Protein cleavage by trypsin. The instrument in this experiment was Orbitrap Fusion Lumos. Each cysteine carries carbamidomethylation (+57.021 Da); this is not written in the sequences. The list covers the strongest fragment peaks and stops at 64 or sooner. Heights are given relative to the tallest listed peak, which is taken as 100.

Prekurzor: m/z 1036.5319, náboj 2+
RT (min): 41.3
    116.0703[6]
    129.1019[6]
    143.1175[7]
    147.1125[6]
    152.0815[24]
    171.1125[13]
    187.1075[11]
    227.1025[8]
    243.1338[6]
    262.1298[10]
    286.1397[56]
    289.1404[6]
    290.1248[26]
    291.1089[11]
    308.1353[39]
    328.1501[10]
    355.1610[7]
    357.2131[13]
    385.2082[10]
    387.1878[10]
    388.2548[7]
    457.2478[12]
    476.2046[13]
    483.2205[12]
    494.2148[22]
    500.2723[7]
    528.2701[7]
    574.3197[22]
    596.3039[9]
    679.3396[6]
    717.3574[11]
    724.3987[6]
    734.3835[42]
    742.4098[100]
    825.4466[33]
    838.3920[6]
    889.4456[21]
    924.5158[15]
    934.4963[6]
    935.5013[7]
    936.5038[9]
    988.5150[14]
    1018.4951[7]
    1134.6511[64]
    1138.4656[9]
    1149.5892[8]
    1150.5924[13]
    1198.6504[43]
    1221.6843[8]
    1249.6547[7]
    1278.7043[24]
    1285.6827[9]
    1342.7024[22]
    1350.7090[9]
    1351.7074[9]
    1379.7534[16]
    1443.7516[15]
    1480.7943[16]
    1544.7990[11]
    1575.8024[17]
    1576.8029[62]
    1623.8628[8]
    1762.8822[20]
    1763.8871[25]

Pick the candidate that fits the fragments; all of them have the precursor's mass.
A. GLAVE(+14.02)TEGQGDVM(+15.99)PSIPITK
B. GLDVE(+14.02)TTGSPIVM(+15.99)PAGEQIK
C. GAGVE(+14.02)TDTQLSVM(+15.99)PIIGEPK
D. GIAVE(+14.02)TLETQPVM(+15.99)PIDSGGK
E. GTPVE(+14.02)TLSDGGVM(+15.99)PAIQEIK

GLDVE(+14.02)TTGSPIVM(+15.99)PAGEQIK (B).

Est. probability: 90%
Peak annotations: [(147.11, "y1"), (388.25, "y3"), (574.32, "y5"), (742.41, "y7"), (889.45, "y8"), (988.52, "y9"), (1198.65, "y11"), (1285.68, "y12"), (1342.70, "y13"), (1443.75, "y14"), (1544.80, "y15"), (171.11, "b2"), (286.14, "b3"), (385.21, "b4"), (528.27, "b5"), (129.10, "y1-H2O"), (500.27, "y4-NH3"), (724.40, "y7-H2O"), (825.45, "y8-CH4SO"), (924.52, "y9-CH4SO"), (1134.65, "y11-CH4SO"), (1221.68, "y12-CH4SO"), (1278.70, "y13-CH4SO"), (1379.75, "y14-CH4SO"), (1480.79, "y15-CH4SO"), (1623.86, "y16-CH4SO"), (143.12, "a2"), (357.21, "a4"), (355.16, "internal PAGE"), (457.25, "internal PIVM(+15.99)"), (483.22, "internal PAGEQ"), (596.30, "internal PAGEQI")]